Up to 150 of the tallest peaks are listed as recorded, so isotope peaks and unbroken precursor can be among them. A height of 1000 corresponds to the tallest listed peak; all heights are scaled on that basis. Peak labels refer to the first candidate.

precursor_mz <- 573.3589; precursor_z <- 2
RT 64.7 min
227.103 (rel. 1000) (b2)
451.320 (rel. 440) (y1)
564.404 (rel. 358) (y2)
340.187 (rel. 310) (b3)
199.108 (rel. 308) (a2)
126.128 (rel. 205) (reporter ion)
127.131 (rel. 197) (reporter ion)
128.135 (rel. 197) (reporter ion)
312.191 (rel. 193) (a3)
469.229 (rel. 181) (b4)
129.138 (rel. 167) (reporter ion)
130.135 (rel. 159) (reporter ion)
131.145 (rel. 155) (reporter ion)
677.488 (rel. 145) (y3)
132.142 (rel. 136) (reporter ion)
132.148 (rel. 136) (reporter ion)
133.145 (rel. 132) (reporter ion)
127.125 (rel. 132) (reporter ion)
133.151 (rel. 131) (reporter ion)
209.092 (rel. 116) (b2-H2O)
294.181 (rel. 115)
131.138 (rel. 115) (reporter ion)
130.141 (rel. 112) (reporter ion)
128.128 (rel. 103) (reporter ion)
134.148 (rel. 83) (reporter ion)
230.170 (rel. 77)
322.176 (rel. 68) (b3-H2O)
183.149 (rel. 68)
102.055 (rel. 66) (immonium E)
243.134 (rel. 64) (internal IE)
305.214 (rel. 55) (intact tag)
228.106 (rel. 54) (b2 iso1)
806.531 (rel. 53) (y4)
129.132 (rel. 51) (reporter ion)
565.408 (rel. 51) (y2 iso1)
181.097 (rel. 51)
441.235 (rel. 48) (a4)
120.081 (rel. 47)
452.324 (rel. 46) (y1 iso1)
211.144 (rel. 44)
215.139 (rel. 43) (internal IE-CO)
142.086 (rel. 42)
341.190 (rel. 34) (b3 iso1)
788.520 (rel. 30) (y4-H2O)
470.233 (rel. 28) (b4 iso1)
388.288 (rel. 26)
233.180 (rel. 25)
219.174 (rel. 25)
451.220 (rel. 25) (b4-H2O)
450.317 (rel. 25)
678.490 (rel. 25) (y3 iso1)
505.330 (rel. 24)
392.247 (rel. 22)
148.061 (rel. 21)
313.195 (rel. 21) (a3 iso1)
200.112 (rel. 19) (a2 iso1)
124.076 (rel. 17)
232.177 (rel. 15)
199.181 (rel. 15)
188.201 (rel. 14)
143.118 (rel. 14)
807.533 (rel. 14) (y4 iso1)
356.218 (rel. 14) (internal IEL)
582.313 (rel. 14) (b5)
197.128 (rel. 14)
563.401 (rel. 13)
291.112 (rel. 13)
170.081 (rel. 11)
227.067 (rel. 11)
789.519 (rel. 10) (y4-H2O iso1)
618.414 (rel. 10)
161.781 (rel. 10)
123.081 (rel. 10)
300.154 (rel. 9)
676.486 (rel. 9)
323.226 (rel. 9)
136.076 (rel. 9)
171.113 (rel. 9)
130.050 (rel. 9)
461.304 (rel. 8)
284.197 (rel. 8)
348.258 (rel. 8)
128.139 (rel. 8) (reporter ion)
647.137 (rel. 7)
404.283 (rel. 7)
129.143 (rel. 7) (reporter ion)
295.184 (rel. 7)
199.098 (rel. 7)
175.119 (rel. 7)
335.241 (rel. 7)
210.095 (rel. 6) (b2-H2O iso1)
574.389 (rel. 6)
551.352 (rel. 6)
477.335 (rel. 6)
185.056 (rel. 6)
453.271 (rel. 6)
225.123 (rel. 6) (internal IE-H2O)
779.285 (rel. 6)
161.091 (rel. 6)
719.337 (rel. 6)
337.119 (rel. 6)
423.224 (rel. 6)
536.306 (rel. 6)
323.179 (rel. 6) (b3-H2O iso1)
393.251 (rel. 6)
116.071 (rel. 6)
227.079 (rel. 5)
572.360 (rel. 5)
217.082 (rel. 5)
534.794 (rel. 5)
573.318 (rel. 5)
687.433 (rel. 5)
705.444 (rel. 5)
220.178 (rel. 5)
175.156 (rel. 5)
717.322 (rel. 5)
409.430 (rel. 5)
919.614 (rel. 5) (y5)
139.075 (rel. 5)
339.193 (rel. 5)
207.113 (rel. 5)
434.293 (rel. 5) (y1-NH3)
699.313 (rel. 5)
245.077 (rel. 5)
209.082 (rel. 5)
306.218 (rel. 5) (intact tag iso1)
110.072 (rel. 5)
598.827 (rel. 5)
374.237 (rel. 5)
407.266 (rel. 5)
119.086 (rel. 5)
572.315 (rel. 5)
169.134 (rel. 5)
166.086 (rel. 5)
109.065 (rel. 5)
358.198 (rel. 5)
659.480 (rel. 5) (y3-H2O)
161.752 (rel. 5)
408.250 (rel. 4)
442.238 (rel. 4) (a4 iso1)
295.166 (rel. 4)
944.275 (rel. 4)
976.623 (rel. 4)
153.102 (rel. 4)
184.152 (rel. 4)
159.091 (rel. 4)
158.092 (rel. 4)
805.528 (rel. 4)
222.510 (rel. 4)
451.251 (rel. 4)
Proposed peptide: [+42.0106]-PSIELLK[+304.2071]
Confidence: 0.75
Close rivals: anything else 0.25
Measured neutral mass: 1144.703 Da

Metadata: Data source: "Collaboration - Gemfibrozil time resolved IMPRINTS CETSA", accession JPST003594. The analysed material came from Homo sapiens. PC3 cells treated with gemfibrozil or DMSO, heat-challenged at several temperatures, soluble proteins digested, TMT16 labelled and pooled per temperature, fractionated offline, analysed on a Q Exactive. Sample details: strain: PC3; fraction: 5. Digestion of the proteins employed trypsin. Setup: Q Exactive, HCD.